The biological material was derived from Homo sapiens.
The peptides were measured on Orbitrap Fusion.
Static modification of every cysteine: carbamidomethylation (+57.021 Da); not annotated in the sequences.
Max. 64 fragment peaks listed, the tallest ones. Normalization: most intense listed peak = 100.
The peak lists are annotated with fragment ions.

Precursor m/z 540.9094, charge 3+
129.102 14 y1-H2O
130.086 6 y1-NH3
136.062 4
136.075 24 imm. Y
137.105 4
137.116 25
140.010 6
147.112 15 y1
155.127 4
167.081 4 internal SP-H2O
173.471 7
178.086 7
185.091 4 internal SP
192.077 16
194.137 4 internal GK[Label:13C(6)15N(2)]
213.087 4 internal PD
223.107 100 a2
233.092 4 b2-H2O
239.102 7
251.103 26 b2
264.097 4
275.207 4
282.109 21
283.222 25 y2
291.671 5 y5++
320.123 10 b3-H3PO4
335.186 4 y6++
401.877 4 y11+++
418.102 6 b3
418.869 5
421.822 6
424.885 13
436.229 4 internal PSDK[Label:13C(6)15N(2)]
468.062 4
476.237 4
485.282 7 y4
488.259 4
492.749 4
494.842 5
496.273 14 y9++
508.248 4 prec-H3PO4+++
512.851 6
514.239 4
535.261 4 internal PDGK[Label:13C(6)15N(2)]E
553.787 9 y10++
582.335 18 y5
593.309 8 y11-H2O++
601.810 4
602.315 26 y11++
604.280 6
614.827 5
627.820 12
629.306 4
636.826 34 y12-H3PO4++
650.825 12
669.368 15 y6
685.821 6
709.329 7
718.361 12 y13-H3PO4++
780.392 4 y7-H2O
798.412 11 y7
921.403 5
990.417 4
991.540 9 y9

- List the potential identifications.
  {"SYS[Phospho]PDGK[Label:13C(6)15N(2)]ESPSDK[Label:13C(6)15N(2)]K": 0.99}